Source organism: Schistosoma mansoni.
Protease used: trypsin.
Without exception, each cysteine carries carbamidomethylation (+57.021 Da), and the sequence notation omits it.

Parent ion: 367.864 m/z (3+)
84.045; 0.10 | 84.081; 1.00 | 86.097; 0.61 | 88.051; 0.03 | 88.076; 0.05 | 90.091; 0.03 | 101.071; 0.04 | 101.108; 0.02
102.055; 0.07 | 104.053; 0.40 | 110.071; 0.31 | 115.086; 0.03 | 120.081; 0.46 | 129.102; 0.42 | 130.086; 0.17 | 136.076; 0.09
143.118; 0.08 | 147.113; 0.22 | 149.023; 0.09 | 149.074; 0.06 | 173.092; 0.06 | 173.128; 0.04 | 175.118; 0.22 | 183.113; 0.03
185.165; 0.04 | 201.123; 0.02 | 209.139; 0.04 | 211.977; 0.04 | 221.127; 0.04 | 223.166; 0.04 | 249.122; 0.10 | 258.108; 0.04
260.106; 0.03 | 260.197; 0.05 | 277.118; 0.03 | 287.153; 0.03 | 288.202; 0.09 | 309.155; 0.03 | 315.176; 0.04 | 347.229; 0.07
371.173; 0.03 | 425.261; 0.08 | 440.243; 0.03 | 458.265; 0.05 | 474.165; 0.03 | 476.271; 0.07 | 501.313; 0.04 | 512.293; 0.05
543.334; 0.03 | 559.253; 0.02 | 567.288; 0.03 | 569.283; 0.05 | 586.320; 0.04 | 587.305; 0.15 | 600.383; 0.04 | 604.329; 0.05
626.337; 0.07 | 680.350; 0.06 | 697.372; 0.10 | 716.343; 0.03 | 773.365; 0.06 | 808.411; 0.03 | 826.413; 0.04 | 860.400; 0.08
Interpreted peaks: {"y(1) +R": 175.118, "y(2) +L": 288.202, "y(3) +H": 425.261, "y(4) +S": 512.293, "y(5) +N": 626.337, "y(6) +A": 697.372, "y(7) +E": 826.413, "y(6)-NH3": 680.350, "y(7)-H2O": 808.411, "a(1)": 101.108, "immonium E-H2O": 84.045, "immonium K-NH3": 84.081, "immonium L/I": 86.097, "immonium E": 102.055, "immonium H": 110.071, "immonium F": 120.081}
Peptide: KFEANSHLR [confident, 99%]
Chemical formula: C48H76N16O14
Calculated mass: 1100.5727 Da
Intensity explained: 50%
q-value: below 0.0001
Source protein: DUF2013 domain-containing protein (A0A3Q0KL88)
Location: 517-525
Protein's organism: Schistosoma mansoni
Order not fixed by the main ion series: K1-F2